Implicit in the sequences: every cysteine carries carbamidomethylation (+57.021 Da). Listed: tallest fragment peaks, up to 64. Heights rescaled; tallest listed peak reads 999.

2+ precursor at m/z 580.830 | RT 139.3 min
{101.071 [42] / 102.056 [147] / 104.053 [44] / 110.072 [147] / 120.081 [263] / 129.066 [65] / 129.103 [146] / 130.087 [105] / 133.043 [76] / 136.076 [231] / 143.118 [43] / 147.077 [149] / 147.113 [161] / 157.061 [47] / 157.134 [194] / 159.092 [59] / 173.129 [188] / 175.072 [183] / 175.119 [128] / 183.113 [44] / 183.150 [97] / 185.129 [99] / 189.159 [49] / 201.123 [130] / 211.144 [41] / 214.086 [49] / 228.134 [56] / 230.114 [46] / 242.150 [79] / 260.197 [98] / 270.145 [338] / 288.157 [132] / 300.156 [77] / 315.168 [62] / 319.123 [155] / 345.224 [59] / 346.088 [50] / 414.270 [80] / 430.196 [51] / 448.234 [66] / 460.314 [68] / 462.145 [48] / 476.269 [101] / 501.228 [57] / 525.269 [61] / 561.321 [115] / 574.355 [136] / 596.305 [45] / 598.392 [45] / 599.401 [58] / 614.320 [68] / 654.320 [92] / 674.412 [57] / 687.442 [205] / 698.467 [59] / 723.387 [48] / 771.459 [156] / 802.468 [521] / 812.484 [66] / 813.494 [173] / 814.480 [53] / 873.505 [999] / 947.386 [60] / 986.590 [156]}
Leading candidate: SSIADINSLLK
Match probability: 99%
Modifications: none | Molecular formula: C50H89N13O18 | Calculated monoisotopic mass: 1159.6449 Da | Intensity explained: 56% | Organism: Gallus gallus | Precursor neutral mass: 1159.645 Da
Marked peaks:
129.103 y1-18
130.087 y1-17
147.077 a2
147.113 y1
157.061 b2-18
157.134 int IA-28
173.129 int SI-28
175.072 b2
183.113 int SI-18
185.129 int IA
201.123 int SI
228.134 int IN
260.197 y2
270.145 b3-18
288.157 b3
300.156 int IAD
315.168 int INS
430.196 int DINS
460.314 y4
574.355 y5
687.442 y6
802.468 y7
873.505 y8
986.590 y9
Probably co-isolated: CWDVALGPLK/2 at m/z 579.80, with y4 414.270, b3 462.145, y6 598.392, y8 812.484

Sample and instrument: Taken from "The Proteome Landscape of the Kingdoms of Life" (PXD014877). Conditions of this sample: organism: Gallus gallus; fraction: high-pH fraction 7. Peptides were generated by digestion with trypsin. The spectra come from Q Exactive, and fragmentation was by HCD.